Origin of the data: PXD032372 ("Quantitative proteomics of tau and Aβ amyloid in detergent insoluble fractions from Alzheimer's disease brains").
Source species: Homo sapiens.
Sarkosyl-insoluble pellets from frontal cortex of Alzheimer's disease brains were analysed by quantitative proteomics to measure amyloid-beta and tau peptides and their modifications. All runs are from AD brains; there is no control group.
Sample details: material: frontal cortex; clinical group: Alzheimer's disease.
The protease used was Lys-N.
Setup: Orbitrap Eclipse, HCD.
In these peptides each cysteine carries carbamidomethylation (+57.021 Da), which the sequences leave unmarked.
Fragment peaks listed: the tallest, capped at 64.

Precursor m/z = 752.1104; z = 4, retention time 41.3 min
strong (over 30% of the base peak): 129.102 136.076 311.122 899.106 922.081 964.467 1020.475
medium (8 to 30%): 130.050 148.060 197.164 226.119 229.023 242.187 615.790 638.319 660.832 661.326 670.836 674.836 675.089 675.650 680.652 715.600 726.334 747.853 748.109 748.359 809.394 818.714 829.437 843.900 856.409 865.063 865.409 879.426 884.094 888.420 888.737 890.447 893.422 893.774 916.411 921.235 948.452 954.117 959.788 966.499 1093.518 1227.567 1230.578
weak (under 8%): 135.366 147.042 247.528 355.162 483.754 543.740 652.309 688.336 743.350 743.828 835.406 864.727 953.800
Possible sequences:
#1 KLTASEQAHPQEPAESAHEPRLSAEYE, 0.90
Theoretical neutral mass: 3004.4163 Da
Mass error: -1.3 ppm
Matched intensity: 60%
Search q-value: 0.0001
Organism: Homo sapiens
Neutral mass: 3004.412 Da
Residues whose order the peaks leave open: T3-A4, S5-A8, P10-E12, P13-E15, S16-A17, P20-E25
Assignments:
y1 148.060
y2 311.122
y8 964.467
y9 1093.518
y10 1230.578
y10++ 615.790
y18++ 1020.475
y18+++ 680.652
y19+++ 726.334
y23+++ 864.727
y25+++ 922.081
y26+++ 959.788
b2 242.187
b8 829.437
b9 966.499
b9++ 483.754
b12++ 660.832
b15++ 809.394
b17++ 888.420
b18+++ 638.319
b25+++ 899.106
y1-H2O 130.050
b12-NH3++ 652.309
b16-H2O++ 843.900
b17-H2O++ 879.426
b18-NH3++ 948.452
p-NH3++++ 747.853
int(PQ) 226.119
int(PQE) 355.162
immonium Y 136.076
p-NH3++++ iso1 748.109
p-NH3++++ iso2 748.359
y23+++ iso1 865.063